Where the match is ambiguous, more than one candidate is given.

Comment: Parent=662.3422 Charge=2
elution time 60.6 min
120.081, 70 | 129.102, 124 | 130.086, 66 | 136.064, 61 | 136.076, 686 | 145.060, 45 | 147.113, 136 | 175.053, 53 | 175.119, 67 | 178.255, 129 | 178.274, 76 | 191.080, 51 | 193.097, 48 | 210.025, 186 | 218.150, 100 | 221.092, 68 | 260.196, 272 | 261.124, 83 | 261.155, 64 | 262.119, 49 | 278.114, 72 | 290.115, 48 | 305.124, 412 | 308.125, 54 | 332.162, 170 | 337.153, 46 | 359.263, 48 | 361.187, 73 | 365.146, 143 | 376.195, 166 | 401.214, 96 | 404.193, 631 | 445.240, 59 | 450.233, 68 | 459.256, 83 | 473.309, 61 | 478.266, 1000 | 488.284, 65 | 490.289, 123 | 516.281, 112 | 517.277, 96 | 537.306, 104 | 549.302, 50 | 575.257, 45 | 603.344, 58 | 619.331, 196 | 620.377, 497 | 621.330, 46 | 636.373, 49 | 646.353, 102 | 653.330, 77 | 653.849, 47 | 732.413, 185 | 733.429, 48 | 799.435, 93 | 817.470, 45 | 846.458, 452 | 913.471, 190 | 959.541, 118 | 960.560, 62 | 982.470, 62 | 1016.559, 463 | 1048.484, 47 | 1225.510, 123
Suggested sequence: SGYGLNLETELK (99%)
Mods: none; Monoisotopic mass: 1322.6718 Da; Backbone bonds with an ion: 9 of 11; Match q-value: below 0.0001; Taxon: Mus musculus; Measured neutral mass: 1322.670 Da
Assignments: y1-18 (129.102), y1-17 (130.086), immonium Y (136.076), b2 (145.060), y1 (147.113), y2 (260.196), internal GYG (278.114), b3-18 (290.115), b3 (308.125), a4 (337.153), b4 (365.146), y4 (490.289), y5 (619.331), parent-18^2+ (653.330), y6 (732.413), y7 (846.458), y8 (959.541), y9 (1016.559)

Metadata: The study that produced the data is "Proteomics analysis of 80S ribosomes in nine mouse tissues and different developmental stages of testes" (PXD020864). Origin (species): Mus musculus. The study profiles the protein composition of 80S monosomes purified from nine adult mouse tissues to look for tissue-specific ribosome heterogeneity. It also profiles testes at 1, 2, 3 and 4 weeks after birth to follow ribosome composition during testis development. The sample: material: liver; time: adult; extract: 80S ribosome (monosome) proteins. Proteins were subjected to digestion with trypsin. Spectra were recorded on Orbitrap Fusion Lumos using HCD fragmentation.